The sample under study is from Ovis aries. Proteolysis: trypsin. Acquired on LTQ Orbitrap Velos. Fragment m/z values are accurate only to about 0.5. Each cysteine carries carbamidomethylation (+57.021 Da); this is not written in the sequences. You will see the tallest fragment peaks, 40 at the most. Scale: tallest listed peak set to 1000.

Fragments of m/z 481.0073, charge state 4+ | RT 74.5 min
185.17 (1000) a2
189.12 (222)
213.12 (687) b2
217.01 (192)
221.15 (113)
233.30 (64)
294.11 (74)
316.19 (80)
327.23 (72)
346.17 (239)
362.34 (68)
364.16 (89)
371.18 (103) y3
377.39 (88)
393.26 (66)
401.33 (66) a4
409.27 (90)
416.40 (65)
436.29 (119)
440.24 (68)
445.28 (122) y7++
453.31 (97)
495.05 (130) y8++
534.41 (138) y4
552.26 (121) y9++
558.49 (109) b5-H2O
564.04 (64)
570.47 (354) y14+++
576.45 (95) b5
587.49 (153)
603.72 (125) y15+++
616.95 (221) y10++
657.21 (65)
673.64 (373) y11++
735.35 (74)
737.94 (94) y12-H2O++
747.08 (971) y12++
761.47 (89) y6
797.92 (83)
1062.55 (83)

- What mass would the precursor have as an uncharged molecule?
  1920.000 Da, found by subtracting 1.00728 from the m/z and multiplying the difference by 4.

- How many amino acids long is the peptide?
  Residue count: 16.

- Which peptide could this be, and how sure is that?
  1. LVDTFLEDVKNLYHSK [confident, 99%]

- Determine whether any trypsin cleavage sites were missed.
  1; cleavage was missed after K10.

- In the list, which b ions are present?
  b2 and b5.

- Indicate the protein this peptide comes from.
  Serpin domain-containing protein (JEQ12_008015, A0A836CTG3), residues 189 to 204 (other genes whose proteins hold it: 1).

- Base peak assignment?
  m/z 185.17 is a2: the first 2 residues (LV), charge 1+, minus CO.